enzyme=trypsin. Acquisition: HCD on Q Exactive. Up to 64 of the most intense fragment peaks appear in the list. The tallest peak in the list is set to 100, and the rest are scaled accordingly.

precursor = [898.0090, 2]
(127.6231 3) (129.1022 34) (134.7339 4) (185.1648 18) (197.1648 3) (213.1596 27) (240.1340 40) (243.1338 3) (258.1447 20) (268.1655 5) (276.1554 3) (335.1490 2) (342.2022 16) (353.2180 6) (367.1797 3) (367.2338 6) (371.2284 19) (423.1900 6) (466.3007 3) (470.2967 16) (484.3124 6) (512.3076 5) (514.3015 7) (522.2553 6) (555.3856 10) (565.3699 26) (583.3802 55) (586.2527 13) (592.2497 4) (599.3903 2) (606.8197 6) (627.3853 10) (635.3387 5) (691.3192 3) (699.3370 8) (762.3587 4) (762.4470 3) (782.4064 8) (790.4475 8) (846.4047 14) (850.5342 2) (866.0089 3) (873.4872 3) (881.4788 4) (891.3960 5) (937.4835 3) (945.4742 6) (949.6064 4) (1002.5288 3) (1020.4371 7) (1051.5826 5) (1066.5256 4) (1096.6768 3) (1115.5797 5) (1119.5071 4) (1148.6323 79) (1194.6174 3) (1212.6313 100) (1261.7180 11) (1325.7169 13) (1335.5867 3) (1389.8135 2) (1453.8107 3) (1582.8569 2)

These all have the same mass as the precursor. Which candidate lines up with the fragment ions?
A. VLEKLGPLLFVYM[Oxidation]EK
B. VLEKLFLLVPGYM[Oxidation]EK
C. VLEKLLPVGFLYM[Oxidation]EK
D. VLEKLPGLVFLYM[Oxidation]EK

Choice D, VLEKLPGLVFLYM[Oxidation]EK. The b and y ion matches total 14 for A, 12 for B, 16 for C and 19 for D.

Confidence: confident
Ion assignments: 129.1022 (y1-H2O); 185.1648 (a2); 213.1596 (b2); 243.1338 (LE internal); 258.1447 (y2-H2O); 268.1655 (LPG internal); 276.1554 (y2); 342.2022 (b3); 353.2180 (LEK-H2O internal); 367.2338 (PGLV internal); 371.2284 (LEK internal); 423.1900 (y3); 466.3007 (b9-H2O++); 470.2967 (b4); 484.3124 (LEKL internal); 514.3015 (PGLVF internal); 522.2553 (y4-CH4SO); 555.3856 (a5); 565.3699 (b5-H2O); 583.3802 (b5); 586.2527 (y4); 606.8197 (y10++); 627.3853 (PGLVFL internal); 635.3387 (y5-CH4SO); 699.3370 (y5); 782.4064 (y6-CH4SO); 846.4047 (y6); 850.5342 (b8); 866.0089 (p-CH4SO++); 881.4788 (y7-CH4SO); 945.4742 (y7); 949.6064 (b9); 1051.5826 (y9-CH4SO); 1096.6768 (b10); 1115.5797 (y9); 1148.6323 (y10-CH4SO); 1194.6174 (y10-H2O); 1212.6313 (y10); 1261.7180 (y11-CH4SO); 1325.7169 (y11); 1389.8135 (y12-CH4SO); 1453.8107 (y12); 1582.8569 (y13)